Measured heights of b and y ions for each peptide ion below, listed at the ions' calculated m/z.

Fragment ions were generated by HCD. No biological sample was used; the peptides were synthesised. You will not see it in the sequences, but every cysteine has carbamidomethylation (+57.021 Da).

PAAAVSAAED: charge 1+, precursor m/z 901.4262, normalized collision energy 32
(768.389,3) b9
(639.346,6) b8
(568.309,8) b7
(497.272,11) b6
(492.194,2) y5
(410.240,22) b5
(311.171,100) b4
(240.134,45) b3
(169.097,16) b2

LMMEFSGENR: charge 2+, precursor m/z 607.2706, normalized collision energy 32
(1100.450,14) y9
(969.409,100) y8
(838.369,52) y7
(709.326,61) y6
(562.258,38) y5
(505.215,3) b4
(485.208,4) y8^2+
(475.226,15) y4
(418.204,2) y3
(376.172,6) b3
(289.162,11) y2
(245.132,44) b2
(175.119,12) y1

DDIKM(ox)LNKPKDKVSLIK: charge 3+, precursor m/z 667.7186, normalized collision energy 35
(1027.651,26) y9
(930.598,6) y8
(928.021,3) b16^2+
(871.479,8) b15^2+
(846.403,3) b7
(829.505,12) y14^2+
(814.937,3) b14^2+
(802.503,12) y7
(771.421,3) b13^2+
(765.458,16) y13^2+
(732.360,6) b6
(721.887,4) b12^2+
(691.940,12) y12^2+
(687.476,7) y6
(635.398,6) y11^2+
(619.276,6) b5
(600.326,2) b10^2+
(578.377,6) y10^2+
(559.381,5) y5
(514.329,25) y9^2+
(472.240,8) b4
(465.803,4) y8^2+
(460.313,11) y4
(373.281,5) y3
(344.145,10) b3
(260.197,38) y2
(231.061,26) b2
(147.113,100) y1

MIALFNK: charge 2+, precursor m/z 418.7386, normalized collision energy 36
(705.429,4) y6
(592.345,23) y5
(521.308,12) y4
(408.224,48) y3
(316.169,7) b3
(261.156,100) y2
(245.132,24) b2
(147.113,25) y1

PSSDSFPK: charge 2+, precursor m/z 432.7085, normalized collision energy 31
(767.357,100) y7
(680.325,37) y6
(621.251,5) b6
(478.266,19) y4
(474.183,6) b5
(391.234,6) y3
(387.151,13) b4
(272.124,3) b3
(244.166,96) y2
(185.092,18) b2
(147.113,9) y1

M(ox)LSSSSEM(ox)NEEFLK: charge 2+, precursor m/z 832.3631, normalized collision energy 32
(1516.684,3) y13
(1403.599,41) y12
(1316.568,29) y11
(1257.461,2) b11
(1229.535,18) y10
(1142.503,19) y9
(1055.471,11) y8
(926.429,17) y7
(779.393,17) y6
(665.350,9) y5
(615.271,2) y10^2+
(536.308,21) y4
(435.191,2) b4
(407.265,20) y3
(348.159,27) b3
(261.127,100) b2
(260.197,15) y2
(147.113,17) y1

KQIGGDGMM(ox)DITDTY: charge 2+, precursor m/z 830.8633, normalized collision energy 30
(1378.598,10) b13
(1263.571,25) b12
(1162.523,55) b11
(1049.439,80) b10
(934.412,20) b9
(787.377,30) b8
(740.326,30) b14^2+
(656.336,10) b7
(632.289,30) b12^2+
(599.315,30) b6
(581.765,5) b11^2+
(525.223,40) b10^2+
(499.203,15) y4
(484.288,10) b5
(467.710,5) b9^2+
(427.266,10) b4
(398.156,5) y3
(370.245,55) b3
(283.129,100) y2
(257.161,10) b2
(182.081,65) y1

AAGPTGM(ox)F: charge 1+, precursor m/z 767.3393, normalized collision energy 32
(696.302,9) y7
(625.265,100) y6
(602.260,12) b7
(568.244,70) y5
(471.191,9) y4
(455.225,18) b6
(398.203,13) b5
(370.143,25) y3
(313.122,30) y2
(297.156,3) b4
(200.103,4) b3
(143.081,2) b2

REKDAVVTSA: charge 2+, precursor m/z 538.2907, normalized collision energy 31
(899.495,19) b8
(798.447,100) b7
(699.378,75) b6
(600.310,15) b5
(529.273,32) b4
(493.767,10) b9^2+
(450.251,15) b8^2+
(399.727,14) b7^2+
(377.203,12) y4
(350.193,26) b6^2+
(300.659,3) b5^2+
(278.135,27) y3
(177.087,54) y2

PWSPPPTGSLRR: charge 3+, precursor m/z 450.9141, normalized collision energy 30
(883.511,10) y8
(786.458,7) y7
(689.405,2) y6
(627.341,33) y11^2+
(534.301,100) y10^2+
(490.785,60) y9^2+
(442.259,35) y8^2+
(393.733,7) y7^2+
(371.171,6) b3
(284.139,21) b2
(175.119,7) y1

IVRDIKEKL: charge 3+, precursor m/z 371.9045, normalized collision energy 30
(854.509,5) b7
(725.467,6) b6
(597.372,4) b5
(517.334,40) y4
(500.811,57) y8^2+
(491.806,11) b8^2+
(484.288,100) b4
(451.277,7) y7^2+
(427.758,4) b7^2+
(389.239,14) y3
(369.261,8) b3
(315.713,33) y5^2+
(260.197,15) y2
(259.171,4) y4^2+
(242.648,4) b4^2+
(213.160,3) b2
(132.102,6) y1